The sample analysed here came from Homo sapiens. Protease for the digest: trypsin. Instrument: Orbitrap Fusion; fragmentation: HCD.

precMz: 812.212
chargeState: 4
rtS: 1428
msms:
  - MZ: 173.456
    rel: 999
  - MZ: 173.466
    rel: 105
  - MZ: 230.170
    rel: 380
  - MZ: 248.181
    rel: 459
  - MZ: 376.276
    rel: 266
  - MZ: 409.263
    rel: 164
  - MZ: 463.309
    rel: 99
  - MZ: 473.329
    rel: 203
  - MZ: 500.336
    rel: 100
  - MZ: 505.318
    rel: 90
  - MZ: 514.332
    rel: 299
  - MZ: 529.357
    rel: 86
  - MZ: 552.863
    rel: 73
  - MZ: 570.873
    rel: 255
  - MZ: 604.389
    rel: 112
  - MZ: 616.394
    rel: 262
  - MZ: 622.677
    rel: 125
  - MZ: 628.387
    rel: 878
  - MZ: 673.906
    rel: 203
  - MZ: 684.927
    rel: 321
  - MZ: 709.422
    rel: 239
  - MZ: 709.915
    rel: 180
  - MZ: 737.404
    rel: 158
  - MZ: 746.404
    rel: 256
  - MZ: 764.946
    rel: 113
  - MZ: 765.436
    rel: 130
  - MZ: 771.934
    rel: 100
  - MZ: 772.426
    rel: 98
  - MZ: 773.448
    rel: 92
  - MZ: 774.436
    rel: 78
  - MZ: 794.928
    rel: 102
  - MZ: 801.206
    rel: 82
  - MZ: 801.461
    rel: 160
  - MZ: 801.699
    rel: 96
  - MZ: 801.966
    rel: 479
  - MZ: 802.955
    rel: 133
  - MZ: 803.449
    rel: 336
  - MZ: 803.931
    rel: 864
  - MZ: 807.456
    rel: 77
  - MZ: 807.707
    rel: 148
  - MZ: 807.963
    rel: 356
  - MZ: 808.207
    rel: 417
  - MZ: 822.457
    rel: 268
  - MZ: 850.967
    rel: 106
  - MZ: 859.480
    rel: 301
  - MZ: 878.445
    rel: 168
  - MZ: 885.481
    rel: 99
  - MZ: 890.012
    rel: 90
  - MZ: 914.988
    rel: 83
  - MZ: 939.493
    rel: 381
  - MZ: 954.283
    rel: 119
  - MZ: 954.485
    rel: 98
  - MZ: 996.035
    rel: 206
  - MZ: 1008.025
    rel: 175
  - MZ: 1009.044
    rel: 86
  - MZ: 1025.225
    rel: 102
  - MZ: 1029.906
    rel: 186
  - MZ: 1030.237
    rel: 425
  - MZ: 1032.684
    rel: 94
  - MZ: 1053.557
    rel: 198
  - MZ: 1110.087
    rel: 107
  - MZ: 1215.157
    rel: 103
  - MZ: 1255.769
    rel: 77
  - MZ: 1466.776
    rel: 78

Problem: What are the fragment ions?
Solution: y1 +K(+229.16) = 376.276 | y2 +E = 505.318 | y3 +V = 604.389 | y5 +AK(+229.16) = 1032.684 | y7(2+) +QA = 616.394 | y8(2+) +D = 673.906 | y9(2+) +A = 709.422 | y10(2+) +Q = 773.448 | y11(2+) +G = 801.966 | y12(2+) +D = 859.480 | y13(2+) +C(+57.02) = 939.493 | y14(2+) +L = 996.035 | y15(2+) +D = 1053.557 | y16(2+) +I = 1110.087 | y18(2+) +PL = 1215.157 | b3(2+) +(+229.16)-EK(+229.16)T = 409.263 | b5(2+) +PL = 514.332 | b6(2+) +I = 570.873 | b7 +D = 1255.769 | b7(2+) = 628.387 | b8(2+) +L = 684.927 | b9(2+) +C(+57.02) = 764.946 | b10(2+) +D = 822.457 | b11(2+) +G = 850.967 | b12(2+) +Q = 914.988 | b14(2+) +AD = 1008.025 | parent-H2O(4+) = 807.707 | parent-NH3(4+) = 807.963 | int(AAK(+229.16)) = 500.336 | cleaved tag = 230.170 | parent-NH3(4+) iso1 = 808.207

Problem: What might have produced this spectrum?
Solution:
1. (+229.16)-EK(+229.16)TPLIDLC(+57.02)DGQADQAAK(+229.16)VEK(+229.16) (confidence 99%)

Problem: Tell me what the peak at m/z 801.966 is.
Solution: The ion at m/z 801.966 is y11(2+), corresponding to the last 11 residues (GQADQAAKVEK), charge 2+.

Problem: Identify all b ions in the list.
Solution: b3, b5, b6, b7, b8, b9, b10, b11, b12 and b14.

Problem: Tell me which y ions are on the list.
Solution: y1, y2, y3, y5, y7, y8, y9, y10, y11, y12, y13, y14, y15, y16 and y18.